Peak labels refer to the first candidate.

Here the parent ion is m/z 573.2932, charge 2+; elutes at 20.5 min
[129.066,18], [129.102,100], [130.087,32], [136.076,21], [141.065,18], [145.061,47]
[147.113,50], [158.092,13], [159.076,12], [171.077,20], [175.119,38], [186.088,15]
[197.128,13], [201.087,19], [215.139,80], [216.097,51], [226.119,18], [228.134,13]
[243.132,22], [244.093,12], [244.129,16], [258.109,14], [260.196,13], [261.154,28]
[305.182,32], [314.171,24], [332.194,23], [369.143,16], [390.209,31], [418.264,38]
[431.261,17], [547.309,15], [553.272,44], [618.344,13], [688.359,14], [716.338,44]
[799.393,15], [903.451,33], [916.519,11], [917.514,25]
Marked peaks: 147.113 is y1 +K; 305.182 is y3 +GT; 418.264 is y4 +L; 547.309 is y5 +E; 618.344 is y6 +A; 903.451 is y9 +GNN; 243.132 is b2 +LE; 129.102 is y1-H2O; 130.087 is y1-NH3; 215.139 is a2; 314.171 is AEL internal
Suggested sequence: LEGNNAELGTK
Match probability: 99%
PTMs: none; Bonds covered: 6 of 10; Organism: Proteus mirabilis; Measured neutral mass: 1144.572 Da; Residues whose order the peaks leave open: L1-E2, G3-N5, G9-T10
Apparently also in the isolation window: SGALQEQVANK (2+), giving 145.061 is b2; 216.097 is b3; 261.154 is y2; 332.194 is y3; 431.261 is y4; 688.359 is y6

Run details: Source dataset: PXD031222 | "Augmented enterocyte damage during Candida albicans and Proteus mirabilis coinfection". Species in the dataset: Candida albicans and Proteus mirabilis HI4320. Experimental condition: strain: HI4320; medium: KBM cell culture medium; treatment: none (unconditioned medium); time: 5 h. Protease: trypsin. These spectra were measured on Q Exactive HF.